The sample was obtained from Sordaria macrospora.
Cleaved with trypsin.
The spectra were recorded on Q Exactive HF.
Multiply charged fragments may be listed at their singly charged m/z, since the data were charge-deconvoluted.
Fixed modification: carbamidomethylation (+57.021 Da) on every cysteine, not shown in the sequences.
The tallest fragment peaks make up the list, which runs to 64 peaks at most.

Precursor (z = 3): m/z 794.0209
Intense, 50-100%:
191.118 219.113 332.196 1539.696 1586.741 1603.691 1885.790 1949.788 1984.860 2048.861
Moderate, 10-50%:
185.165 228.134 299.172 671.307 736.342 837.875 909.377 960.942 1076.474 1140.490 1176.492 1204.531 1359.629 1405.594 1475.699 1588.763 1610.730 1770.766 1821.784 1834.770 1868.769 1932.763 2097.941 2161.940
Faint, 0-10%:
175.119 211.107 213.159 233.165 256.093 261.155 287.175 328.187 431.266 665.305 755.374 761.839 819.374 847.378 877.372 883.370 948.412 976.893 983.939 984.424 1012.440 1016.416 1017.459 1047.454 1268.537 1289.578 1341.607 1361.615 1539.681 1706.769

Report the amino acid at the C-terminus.
Arginine [R].

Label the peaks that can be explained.
175.119: y(1)
185.165: int(IV-28)
191.118: a(2)
213.159: int(IV)
219.113: b(2)
328.187: int(IVD)
332.196: b(3)
431.266: b(4)
665.305: y(6)
736.342: y(7)
819.374: y(8)-64
837.875: y(15)(2+)
883.370: y(8)
909.377: y(16)-17(2+)
1016.416: y(18)-17(2+)
1076.474: y(10)-64
1140.490: y(10)
1268.537: y(11)
1405.594: y(12)
1539.696: y(14)-64
1603.691: y(14)
1610.730: y(15)-64
1770.766: y(16)-64
1834.770: y(16)
1885.790: y(17)-64
1932.763: y(17)-17
1949.788: y(17)
1984.860: y(18)-64
2048.861: y(18)
2097.941: y(19)-64
2161.940: y(19)

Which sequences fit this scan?
- AFIVDCAPTHQQEM(ox)ANAM(ox)ASR (99%)

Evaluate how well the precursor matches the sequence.
Calc. m/z 794.0208, error +0.1 ppm.

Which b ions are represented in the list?
b2, b3 and b4.